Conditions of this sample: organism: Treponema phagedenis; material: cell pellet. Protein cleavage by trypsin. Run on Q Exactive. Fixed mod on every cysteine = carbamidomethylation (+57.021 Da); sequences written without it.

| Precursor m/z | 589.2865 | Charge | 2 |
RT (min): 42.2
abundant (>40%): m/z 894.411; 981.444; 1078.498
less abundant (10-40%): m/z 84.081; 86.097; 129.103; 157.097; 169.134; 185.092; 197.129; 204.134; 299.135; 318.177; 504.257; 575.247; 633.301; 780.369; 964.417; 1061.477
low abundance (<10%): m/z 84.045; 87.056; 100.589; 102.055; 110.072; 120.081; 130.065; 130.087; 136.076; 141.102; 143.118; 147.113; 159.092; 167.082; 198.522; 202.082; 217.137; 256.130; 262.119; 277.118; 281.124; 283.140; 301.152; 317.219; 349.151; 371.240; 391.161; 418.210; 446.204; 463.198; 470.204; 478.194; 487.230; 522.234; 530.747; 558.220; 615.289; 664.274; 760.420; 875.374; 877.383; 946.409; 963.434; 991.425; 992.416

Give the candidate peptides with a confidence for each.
{"VPSNFEWNGK": 0.99}

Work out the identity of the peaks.
147.113 y1, 204.134 y2, 318.177 y3, 504.257 y4, 633.301 y5, 780.369 y6, 894.411 y7, 981.444 y8, 1078.498 y9, 197.129 b2, 129.103 y1-H2O, 130.087 y1-NH3, 301.152 y3-NH3, 487.230 y4-NH3, 615.289 y5-H2O, 877.383 y7-NH3, 963.434 y8-H2O, 964.417 y8-NH3, 1061.477 y9-NH3, 530.747 y9-H2O++, 169.134 a2, 157.097 int(PS-CO), 167.082 int(PS-H2O), 185.092 int(PS), 202.082 int(SN), 262.119 int(NF), 277.118 int(FE), 281.124 int(PSN-H2O), 299.135 int(PSN), 349.151 int(SNF), 391.161 int(NFE), 446.204 int(PSNF), 463.198 int(FEW), 478.194 int(SNFE), 575.247 int(PSNFE), 84.045 Imm-E-H2O, 84.081 Imm-K-NH3, 87.056 Imm-N, 102.055 Imm-E, 120.081 Imm-F, 159.092 Imm-W